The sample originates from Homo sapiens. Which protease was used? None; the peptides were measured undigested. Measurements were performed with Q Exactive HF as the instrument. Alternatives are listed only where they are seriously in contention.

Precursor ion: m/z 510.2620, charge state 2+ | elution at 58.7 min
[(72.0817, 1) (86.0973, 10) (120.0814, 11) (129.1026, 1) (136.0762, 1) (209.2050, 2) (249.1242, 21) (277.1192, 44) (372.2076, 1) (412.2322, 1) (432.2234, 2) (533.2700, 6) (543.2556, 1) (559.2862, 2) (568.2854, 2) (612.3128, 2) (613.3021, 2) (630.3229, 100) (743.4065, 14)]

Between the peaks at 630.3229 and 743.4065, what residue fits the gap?
gap=113.0836; residue=leucine or isoleucine (L/I); residue mass=113.0841

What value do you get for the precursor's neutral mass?
1018.509 Da [(m/z − 1.00728) × 2].

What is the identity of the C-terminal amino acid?
The residue is alanine (A).

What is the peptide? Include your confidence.
1) FEIPTGREA, 99%

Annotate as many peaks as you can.
86.10 → imm(L/I)
120.08 → imm(F)
249.12 → a2+
277.12 → b2+
372.21 → y7++
412.23 → int. PTGR
432.22 → y4+
533.27 → y5+
612.31 → y6-H2O+
613.30 → y6-NH3+
630.32 → y6+
743.41 → y7+

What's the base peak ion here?
Identity of m/z 630.3229: y6+ - the last 6 residues (PTGREA), charge 1+.

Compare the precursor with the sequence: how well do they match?
Expected m/z 510.2615; deviation +1.1 ppm.

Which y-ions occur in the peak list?
y4, y5, y6 and y7.